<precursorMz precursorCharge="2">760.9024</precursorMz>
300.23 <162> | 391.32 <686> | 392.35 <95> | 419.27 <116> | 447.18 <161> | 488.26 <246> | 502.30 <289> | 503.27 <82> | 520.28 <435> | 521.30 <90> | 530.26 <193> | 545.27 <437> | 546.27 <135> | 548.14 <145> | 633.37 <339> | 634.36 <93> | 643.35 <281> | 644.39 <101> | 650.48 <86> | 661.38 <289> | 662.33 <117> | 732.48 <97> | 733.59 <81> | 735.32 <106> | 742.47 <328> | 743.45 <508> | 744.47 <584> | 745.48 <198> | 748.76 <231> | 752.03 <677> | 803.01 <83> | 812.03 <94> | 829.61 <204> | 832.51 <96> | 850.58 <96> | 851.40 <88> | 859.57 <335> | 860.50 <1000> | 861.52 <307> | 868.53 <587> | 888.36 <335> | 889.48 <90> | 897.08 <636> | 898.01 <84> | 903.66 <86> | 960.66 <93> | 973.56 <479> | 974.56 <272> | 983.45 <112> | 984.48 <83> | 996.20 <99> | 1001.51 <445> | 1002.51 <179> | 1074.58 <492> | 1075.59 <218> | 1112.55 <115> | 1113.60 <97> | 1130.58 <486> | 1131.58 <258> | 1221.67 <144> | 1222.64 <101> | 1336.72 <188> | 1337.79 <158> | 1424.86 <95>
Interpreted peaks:
y3 +PFK	391.32
y4 +E	520.28
y5 +L	633.37
y7 +VQ	860.50
y8 +L	973.56
y9 +T	1074.58
y10 +F	1221.67
y11 +D	1336.72
b3 +PSD	300.23
b4 +F	447.18
b5 +T	548.14
b6 +L	661.38
b8 +VQ	888.36
b9 +L	1001.51
b10 +E	1130.58
y4-H2O	502.30
b5-H2O	530.26
b6-H2O	643.35
b7-H2O	742.47
b9-H2O	983.45
b10-H2O	1112.55
a4	419.27
p-H2O²⁺	752.03
y3+i	392.35
y4+i	521.30
y5+i	634.36
b6-H2O+i	644.39
b6+i	662.33
y7+i	861.52
b8+i	889.48
y8+i	974.56
b9+i	1002.51
y9+i	1075.59
b10-H2O+i	1113.60
b10+i	1131.58
y10+i	1222.64
y11+i	1337.79
Candidate sequences:
* PSDFTLVQLEPFK | near certain, 99%
Theoretical neutral mass: 1519.7922 Da | Explained intensity: 64% | Bond coverage: 8 of 12 | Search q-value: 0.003 | Measured neutral mass: 1519.790 Da

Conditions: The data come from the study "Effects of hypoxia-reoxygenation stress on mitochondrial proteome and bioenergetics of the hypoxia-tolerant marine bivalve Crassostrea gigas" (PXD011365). Derived from Magallana gigas. The digesting enzyme was trypsin. Low-resolution MS/MS; allow 0.5 m/z on fragment masses.